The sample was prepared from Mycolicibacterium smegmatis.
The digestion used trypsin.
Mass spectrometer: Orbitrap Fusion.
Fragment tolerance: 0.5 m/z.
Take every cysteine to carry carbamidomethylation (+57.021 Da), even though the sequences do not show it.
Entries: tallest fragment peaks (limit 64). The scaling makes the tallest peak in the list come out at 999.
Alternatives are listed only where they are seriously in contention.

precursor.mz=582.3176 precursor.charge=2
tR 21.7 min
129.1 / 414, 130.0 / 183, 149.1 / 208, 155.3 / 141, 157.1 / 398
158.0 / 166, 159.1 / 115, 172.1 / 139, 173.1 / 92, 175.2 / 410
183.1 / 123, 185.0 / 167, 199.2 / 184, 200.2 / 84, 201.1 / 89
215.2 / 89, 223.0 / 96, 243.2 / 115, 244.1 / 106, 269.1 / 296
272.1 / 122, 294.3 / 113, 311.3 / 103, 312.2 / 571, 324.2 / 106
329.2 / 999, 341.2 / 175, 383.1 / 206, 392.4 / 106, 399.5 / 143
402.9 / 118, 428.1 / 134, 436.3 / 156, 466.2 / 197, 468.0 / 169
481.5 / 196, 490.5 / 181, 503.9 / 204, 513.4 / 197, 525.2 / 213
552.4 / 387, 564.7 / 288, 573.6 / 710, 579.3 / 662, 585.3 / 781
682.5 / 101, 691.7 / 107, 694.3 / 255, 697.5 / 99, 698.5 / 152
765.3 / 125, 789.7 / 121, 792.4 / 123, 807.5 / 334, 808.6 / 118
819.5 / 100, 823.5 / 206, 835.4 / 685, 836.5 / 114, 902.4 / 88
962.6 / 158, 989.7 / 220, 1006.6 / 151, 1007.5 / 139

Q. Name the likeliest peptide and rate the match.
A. {"ALREDIHPGR": "secure"}

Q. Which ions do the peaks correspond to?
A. 157.1 [a2 or y1-H2O], 175.2 [y1], 185.0 [b2], 312.2 [y3-NH3], 324.2 [b3-NH3], 329.2 [y3], 341.2 [b3], 466.2 [y4], 573.6 [parent-H2O^2], 579.3 [y5], 585.3 [b5], 694.3 [y6], 698.5 [b6], 823.5 [y7], 835.4 [b7], 836.5 [b7 iso1]

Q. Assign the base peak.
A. The m/z 329.2 peak is y3, meaning the last 3 residues (PGR), charge 1+.

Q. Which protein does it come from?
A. NAD(P)H dehydrogenase (Quinone) (MSMEI_0277, I7FCX0), residues 243 to 252.